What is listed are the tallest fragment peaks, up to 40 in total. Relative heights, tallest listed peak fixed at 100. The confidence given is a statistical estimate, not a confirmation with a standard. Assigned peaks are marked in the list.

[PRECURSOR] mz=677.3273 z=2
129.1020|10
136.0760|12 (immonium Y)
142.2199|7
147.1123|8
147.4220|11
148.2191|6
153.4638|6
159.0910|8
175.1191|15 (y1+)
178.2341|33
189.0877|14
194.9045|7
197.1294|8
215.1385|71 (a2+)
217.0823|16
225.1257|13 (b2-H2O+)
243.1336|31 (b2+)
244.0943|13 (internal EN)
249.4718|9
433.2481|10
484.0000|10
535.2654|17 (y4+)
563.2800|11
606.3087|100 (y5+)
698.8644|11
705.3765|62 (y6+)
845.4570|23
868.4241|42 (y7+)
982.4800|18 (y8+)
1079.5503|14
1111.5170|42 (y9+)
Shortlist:
  ELENYVASC[+57.0215]LR | high
Formula: C57H92N16O20S; Calculated mass: 1352.6395 Da; Precursor mass error: +0.4 ppm; Bond coverage: 7 of 10; Neutral mass: 1352.640 Da

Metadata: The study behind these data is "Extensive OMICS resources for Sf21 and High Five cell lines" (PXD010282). The study covers Spodoptera frugiperda and Trichoplusia ni. Recorded for this sample: strain: High Five; material: cells; extract: tryptic peptides, high pH reversed-phase prefractionated; method: MaxQuant Andromeda peak list, HCD FTMS. Enzyme: trypsin. Peaks come from MaxQuant's processed lists, in which most multiply charged fragments are given as 1+.